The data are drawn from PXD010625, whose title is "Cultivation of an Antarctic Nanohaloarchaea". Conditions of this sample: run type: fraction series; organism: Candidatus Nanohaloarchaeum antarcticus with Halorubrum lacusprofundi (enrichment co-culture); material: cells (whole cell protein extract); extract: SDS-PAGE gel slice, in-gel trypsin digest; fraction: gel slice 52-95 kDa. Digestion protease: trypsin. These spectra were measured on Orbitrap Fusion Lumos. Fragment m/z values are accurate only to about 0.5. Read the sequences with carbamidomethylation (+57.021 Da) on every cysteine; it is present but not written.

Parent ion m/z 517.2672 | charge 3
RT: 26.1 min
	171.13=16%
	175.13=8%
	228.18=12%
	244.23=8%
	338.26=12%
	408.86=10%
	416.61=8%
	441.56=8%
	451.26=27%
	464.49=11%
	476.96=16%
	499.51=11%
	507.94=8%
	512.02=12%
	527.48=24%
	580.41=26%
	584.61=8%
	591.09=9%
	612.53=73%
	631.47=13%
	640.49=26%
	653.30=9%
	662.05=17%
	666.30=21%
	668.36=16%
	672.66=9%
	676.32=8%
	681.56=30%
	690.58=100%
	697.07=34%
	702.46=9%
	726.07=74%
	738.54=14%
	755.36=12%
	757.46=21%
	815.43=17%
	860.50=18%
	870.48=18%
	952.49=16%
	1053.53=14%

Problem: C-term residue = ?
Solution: Arginine (R).

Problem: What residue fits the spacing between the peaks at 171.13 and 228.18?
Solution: The difference is 57.05, which corresponds to glycine (G), residue mass 57.02.

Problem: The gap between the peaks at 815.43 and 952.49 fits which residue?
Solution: With a residue mass of 137.06, histidine (H) matches the gap of 137.06.

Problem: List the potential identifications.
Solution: VAGVGLTHFGSHPDR, 99%

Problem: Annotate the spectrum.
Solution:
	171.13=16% b2
	175.13=8% y1
	228.18=12% b3
	244.23=8% ?
	338.26=12% ?
	408.86=10% ?
	416.61=8% ?
	441.56=8% ?
	451.26=27% ?
	464.49=11% ?
	476.96=16% y8^2
	499.51=11% ?
	507.94=8% ?
	512.02=12% ?
	527.48=24% y9^2
	580.41=26% b7-H2O
	584.61=8% ?
	591.09=9% ?
	612.53=73% y11^2
	631.47=13% ?
	640.49=26% ?
	653.30=9% ?
	662.05=17% y12^2
	666.30=21% ?
	668.36=16% y6
	672.66=9% ?
	676.32=8% ?
	681.56=30% y13-H2O^2
	690.58=100% y13^2
	697.07=34% ?
	702.46=9% ?
	726.07=74% y14^2
	738.54=14% ?
	755.36=12% ?
	757.46=21% ?
	815.43=17% y7
	860.50=18% ?
	870.48=18% ?
	952.49=16% y8
	1053.53=14% y9